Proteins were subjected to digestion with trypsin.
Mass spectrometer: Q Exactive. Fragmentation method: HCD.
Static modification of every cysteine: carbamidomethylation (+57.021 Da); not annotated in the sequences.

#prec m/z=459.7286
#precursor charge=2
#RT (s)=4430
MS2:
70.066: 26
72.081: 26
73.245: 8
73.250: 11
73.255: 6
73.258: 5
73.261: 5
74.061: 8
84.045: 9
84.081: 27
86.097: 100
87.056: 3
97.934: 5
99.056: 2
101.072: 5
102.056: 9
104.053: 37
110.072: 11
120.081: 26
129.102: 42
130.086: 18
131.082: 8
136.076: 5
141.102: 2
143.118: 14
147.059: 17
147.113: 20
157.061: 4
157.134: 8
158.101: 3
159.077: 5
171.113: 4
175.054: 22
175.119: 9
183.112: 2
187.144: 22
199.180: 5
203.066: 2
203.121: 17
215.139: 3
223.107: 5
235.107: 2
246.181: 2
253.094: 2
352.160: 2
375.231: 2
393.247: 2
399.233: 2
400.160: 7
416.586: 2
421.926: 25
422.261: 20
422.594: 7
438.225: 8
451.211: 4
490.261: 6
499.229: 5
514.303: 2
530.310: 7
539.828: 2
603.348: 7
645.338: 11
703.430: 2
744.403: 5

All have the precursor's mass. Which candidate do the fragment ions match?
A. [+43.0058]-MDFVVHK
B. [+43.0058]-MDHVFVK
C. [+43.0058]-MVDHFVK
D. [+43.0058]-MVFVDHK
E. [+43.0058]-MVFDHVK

The answer is [+43.0058]-MVDHFVK, option C. The b and y ion matches total 3 for A, 5 for B, 7 for C, 4 for D and 5 for E.

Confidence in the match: 0.90
Explained peaks: 72.081 -> imm(V), 84.081 -> imm(K-NH3), 104.053 -> imm(M), 110.072 -> imm(H), 120.081 -> imm(F), 129.102 -> y1-H2O, 130.086 -> y1-NH3, 147.059 -> a1, 147.113 -> y1, 175.054 -> b1, 246.181 -> y2, 352.160 -> int. VDH, 393.247 -> y3, 400.160 -> int. DHF, 451.211 -> prec-NH3^2, 499.229 -> int. VDHF, 530.310 -> y4, 645.338 -> y5, 744.403 -> y6